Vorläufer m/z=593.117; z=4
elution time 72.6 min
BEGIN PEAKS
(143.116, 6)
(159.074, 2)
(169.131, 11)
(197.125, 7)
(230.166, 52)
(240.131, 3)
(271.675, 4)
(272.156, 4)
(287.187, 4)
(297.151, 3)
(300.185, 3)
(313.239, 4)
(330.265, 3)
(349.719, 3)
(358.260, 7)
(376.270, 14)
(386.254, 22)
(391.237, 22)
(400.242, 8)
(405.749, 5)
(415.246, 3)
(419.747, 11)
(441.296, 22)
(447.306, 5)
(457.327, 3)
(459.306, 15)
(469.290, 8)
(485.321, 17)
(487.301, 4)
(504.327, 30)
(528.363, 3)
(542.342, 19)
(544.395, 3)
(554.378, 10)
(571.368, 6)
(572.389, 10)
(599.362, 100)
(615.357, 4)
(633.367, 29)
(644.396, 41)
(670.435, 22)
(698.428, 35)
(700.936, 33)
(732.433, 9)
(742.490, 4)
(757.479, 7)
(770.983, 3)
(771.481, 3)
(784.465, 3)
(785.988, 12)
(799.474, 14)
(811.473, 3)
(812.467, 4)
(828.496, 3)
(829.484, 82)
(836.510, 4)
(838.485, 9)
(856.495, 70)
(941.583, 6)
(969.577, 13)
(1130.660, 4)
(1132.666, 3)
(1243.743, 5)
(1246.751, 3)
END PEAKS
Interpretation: (+229.16)-GVVGGVTGIITK(+229.16)PVEGAK(+229.16) (0.99)
Molecular formula: C99[13C]12H192N23[15N]3O29 | Monoisotopic mass: 2368.4662 Da | Intensity explained: 87% | Backbone bonds with an ion: 16 of 17
Ions assigned: 159.074 internal TG, 169.131 internal PV-CO, 197.125 internal PV, 230.166 intact tag, 272.156 internal TGI, 287.187 b1, 358.260 a2, 376.270 y1, 386.254 b2, 415.246 y6^2, 441.296 internal TK(+229.16)-H2O, 447.306 y2, 457.327 a3, 459.306 internal TK(+229.16), 485.321 b3, 487.301 y3-NH3, 504.327 y3, 542.342 b4, 554.378 internal K(+229.16)PV, 571.368 a5, 572.389 internal ITK(+229.16), 599.362 b5, 615.357 y4-H2O, 633.367 y4, 644.396 y8^2, 670.435 a6, 698.428 b6, 700.936 y9^2, 732.433 y5, 757.479 y10^2, 770.983 b12^2, 771.481 a7, 785.988 y11^2, 799.474 b7, 811.473 y6-H2O, 812.467 y6-NH3, 828.496 a8, 829.484 y6, 836.510 y12^2, 838.485 b8-H2O, 856.495 b8, 941.583 a9, 969.577 b9

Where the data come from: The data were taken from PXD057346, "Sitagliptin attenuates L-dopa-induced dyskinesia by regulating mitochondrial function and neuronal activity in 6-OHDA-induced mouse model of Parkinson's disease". Species of origin: Mus musculus. The proteins had been digested by trypsin. MS2 spectra: HCD, acquired on Orbitrap Exploris 240.